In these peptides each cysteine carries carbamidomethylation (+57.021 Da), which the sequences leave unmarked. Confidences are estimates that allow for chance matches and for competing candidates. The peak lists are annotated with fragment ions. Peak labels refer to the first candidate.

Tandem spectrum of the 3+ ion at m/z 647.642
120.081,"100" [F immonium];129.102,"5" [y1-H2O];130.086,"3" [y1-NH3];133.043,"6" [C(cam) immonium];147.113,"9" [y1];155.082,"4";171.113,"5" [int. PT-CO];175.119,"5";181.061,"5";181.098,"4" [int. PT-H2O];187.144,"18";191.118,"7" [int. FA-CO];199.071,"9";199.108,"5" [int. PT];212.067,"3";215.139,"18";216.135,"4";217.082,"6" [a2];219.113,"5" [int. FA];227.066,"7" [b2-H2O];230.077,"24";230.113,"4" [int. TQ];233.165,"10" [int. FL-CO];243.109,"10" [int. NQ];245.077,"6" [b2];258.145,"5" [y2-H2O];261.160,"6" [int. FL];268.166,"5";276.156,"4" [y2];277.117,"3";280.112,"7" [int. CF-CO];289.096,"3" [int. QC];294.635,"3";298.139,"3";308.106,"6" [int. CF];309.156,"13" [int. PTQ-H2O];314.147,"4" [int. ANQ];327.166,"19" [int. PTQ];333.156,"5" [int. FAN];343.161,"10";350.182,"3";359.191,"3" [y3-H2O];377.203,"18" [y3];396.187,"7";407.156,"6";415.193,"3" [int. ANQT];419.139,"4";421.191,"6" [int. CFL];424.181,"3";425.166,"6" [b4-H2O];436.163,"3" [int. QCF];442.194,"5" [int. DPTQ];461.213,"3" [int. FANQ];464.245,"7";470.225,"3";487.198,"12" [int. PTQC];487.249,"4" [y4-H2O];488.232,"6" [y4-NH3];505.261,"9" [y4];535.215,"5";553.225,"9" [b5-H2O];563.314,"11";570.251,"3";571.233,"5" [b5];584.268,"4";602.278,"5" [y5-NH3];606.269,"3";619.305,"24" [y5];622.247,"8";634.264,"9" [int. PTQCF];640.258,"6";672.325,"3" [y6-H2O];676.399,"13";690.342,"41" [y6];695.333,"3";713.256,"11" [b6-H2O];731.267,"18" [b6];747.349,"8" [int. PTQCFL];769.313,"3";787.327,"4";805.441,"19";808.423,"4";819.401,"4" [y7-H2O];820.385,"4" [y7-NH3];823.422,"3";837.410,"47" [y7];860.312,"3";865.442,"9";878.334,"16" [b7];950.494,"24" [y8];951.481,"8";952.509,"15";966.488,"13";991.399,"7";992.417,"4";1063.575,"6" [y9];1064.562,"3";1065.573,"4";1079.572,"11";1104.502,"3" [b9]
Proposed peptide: EDPTQCFLLFANQTEK (prob. 99%)
PTMs: only the fixed ones; Matched intensity: 65%; Species: Homo sapiens; Precursor neutral mass: 1939.904 Da; Order not shown by the fragments: E1-D2, P3-Q5

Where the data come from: The analysed material came from Homo sapiens. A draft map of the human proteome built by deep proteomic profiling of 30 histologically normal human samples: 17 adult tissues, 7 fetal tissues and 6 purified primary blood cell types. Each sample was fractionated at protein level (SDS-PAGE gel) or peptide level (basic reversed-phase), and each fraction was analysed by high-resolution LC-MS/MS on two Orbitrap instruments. Recorded for this sample: clinical group: histologically normal; time: fetal; material: placenta; extract: basic reversed-phase peptide fractionation; method: basic reversed-phase fractionation, LTQ Orbitrap Elite; fraction: 18. Precursors were fragmented using HCD.